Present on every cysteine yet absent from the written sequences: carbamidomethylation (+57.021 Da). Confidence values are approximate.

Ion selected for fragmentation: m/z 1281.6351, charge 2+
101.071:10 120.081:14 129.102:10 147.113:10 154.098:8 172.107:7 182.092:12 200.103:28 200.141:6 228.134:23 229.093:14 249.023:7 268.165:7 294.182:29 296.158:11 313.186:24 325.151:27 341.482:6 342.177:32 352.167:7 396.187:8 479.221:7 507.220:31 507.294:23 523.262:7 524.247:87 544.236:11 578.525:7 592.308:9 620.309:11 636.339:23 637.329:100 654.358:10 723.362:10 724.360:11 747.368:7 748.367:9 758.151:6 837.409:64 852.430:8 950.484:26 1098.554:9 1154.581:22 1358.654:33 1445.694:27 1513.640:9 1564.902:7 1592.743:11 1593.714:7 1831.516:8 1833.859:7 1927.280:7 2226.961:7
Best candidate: QALNNLQSTFSGFGFINSENVFK 99%
Elemental formula: C116H172N30O36
Theoretical neutral mass: 2561.2551 Da
Explained intensity: 75%
Cleavages seen: 14 of 22
Observed mass: 2561.256 Da
Stretches of unproven order: Q1-A2, N4-L6, Q7-T9, G12-F13, G14-F15, N20-V21
Identified fragments: 101.071 = a1, 120.081 = F immonium, 129.102 = y1-H2O, 147.113 = y1, 172.107 = a2, 182.092 = b2-H2O, 200.103 = b2, 200.141 = int. LN-CO, 228.134 = int. LN, 229.093 = int. NN, 294.182 = y2, 296.158 = b3-NH3, 313.186 = b3, 342.177 = int. LNN, 352.167 = int. FGF, 507.294 = y4, 523.262 = b5-H2O, 524.247 = b5-NH3, 636.339 = y5, 637.329 = b6-NH3, 654.358 = b6, 723.362 = y6, 837.409 = y7, 852.430 = b8-NH3, 950.484 = y8, 1154.581 = y10, 1358.654 = y12, 1445.694 = y13, 1592.743 = y14

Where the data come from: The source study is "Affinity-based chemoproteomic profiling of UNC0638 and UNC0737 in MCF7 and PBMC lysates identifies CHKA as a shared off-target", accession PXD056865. Taxonomy: Homo sapiens. Sample details: strain: MCF7; material: whole cell lysate; extract: affinity pull-down on immobilised UNC0965 (biotinylated UNC0638). Proteins were proteolysed with trypsin. Which instrument? Q Exactive. The peak lists were processed by MaxQuant, which moves fragments of known charge to their 1+ m/z.